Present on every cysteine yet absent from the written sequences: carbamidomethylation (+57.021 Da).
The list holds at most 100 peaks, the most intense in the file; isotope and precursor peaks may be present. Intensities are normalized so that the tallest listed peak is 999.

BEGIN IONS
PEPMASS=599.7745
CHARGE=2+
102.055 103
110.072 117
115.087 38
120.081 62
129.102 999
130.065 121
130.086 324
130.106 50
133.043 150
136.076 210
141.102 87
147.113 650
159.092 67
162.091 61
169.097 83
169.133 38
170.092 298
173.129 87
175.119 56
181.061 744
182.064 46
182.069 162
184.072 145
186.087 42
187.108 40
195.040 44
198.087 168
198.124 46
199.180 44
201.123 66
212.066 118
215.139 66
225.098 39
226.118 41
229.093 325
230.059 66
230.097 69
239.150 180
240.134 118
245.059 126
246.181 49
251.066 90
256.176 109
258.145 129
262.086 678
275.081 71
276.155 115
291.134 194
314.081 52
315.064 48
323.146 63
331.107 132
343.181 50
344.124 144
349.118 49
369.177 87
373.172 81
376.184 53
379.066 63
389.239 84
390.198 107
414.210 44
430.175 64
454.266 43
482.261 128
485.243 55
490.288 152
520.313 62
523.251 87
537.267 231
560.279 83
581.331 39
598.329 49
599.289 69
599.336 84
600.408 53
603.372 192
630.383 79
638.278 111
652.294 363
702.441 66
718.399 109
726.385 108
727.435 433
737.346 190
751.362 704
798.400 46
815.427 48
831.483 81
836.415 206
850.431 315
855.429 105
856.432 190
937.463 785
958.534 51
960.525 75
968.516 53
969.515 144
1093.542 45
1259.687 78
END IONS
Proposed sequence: NM[Oxidation]SVVDFNEK, probability 99%
Modifications: oxidation on M2
Elemental formula: C50H79N13O19S
Calculated monoisotopic mass: 1197.5336 Da
Error: +0.7 ppm
Bonds covered: 8 of 9
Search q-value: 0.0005
Precursor neutral mass: 1197.534 Da
Fragment matches:
| m/z | ion |
|---|---|
| 102.06 | Imm-E |
| 120.08 | Imm-F |
| 129.10 | y(1)-H2O |
| 130.09 | y(1)-NH3 |
| 130.11 | y(1)-H2O M+1 |
| 147.11 | y(1) |
| 198.09 | b(2)-CH4SO |
| 245.06 | b(2)-NH3 |
| 258.15 | y(2)-H2O |
| 262.09 | b(2) |
| 276.16 | y(2) |
| 331.11 | b(3)-H2O |
| 349.12 | b(3) |
| 373.17 | y(3)-NH3 |
| 376.18 | y(6)(2+) |
| 390.20 | y(3) |
| 430.18 | b(4)-H2O |
| 537.27 | y(4) |
| 652.29 | y(5) |
| 751.36 | y(6) |
| 850.43 | y(7) |
| 937.46 | y(8) |

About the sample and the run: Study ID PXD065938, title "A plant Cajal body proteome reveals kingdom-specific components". The sample was taken from Nicotiana benthamiana. The sample: material: leaf; extract: streptavidin-enriched biotinylated proteins; treatment: biotin labelling; method: Q Exactive HF, top7; pooled peak list. Digested with trypsin. Multiply charged fragments may be listed at their singly charged m/z, since the data were charge-deconvoluted.